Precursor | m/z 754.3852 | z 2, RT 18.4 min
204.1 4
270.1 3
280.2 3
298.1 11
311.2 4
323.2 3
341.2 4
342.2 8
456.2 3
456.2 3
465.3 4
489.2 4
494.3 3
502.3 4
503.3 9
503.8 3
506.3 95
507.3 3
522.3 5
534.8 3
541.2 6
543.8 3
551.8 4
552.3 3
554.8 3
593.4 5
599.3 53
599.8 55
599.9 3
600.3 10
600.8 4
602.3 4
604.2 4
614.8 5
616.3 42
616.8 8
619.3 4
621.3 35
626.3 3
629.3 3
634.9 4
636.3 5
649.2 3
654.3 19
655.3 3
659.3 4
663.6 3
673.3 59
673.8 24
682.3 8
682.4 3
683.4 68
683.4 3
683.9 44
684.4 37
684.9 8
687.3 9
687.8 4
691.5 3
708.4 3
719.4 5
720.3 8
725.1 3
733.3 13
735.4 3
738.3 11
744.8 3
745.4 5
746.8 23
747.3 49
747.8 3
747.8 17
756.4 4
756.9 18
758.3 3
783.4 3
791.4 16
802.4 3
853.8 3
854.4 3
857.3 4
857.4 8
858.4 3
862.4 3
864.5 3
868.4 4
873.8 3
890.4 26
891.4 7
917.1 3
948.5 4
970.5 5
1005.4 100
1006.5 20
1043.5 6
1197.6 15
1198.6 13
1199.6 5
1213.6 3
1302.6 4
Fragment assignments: {"683.4": "y15++", "599.3": "y13++", "1197.6": "y13", "1198.6": "y13 isotope", "311.2": "b4", "465.3": "b6", "619.3": "b8"}
Proposed sequence: AAPAPGPGSGGPGPRVY 0.85; else NPPRGPGDARAGSGKA 0.05
PTMs: none
Elemental formula: C67H102N20O20
Calculated monoisotopic mass: 1506.7579 Da
Error: -1.4 ppm
Protein: Protein phosphatase 1 regulatory subunit 14B (PPP1R14B, Q96C90)
Taxon: Homo sapiens
Precursor neutral mass: 1506.756 Da

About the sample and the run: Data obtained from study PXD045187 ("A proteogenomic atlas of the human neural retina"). The sample was obtained from Homo sapiens. Conditions of this sample: material: neural retina; clinical group: healthy (no visual impairment). Digestion protease: chymotrypsin. Acquisition instrument: timsTOF Pro 2. Expect fragment mass errors of up to 0.5 m/z.